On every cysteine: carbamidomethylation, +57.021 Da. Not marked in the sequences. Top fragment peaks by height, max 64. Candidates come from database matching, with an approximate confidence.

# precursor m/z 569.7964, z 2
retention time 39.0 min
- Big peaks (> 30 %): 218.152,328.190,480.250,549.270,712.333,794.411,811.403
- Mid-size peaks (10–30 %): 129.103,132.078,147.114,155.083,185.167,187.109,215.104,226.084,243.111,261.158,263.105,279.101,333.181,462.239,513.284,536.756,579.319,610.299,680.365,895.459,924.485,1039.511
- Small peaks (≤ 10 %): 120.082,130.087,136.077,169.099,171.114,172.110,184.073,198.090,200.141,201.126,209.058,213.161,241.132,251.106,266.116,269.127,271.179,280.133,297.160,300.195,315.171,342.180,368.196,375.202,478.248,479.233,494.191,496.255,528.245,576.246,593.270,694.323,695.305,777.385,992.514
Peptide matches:
1. VDIVYSSNNK, probability 99%
Modifications: none; Calculated mass: 1137.5666 Da; Precursor mass error: +10.2 ppm; Share of listed intensity explained: 45%; Bond coverage: 9 of 9; Measured neutral mass: 1137.578 Da; Residues whose order the peaks leave open: none
Peak assignments: y6+ 712.333, y7+ 811.403, b3+ 328.190, y5+ 549.270, b2+ 215.104, y4+ 462.239, y1-H2O+ 129.103, y8+ 924.485, y1+ 147.114, y9+ 1039.511, int IV-CO 185.167, a2+ 187.109, y2+ 261.158, y6-NH3+ 695.305, y3+ 375.202, y6-H2O+ 694.323, int YS 251.106, y1-NH3+ 130.087, int IV 213.161, a3+ 300.195, imm. Y 136.077

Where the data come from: Digestion protease: trypsin. Acquired on Orbitrap Fusion Lumos with HCD.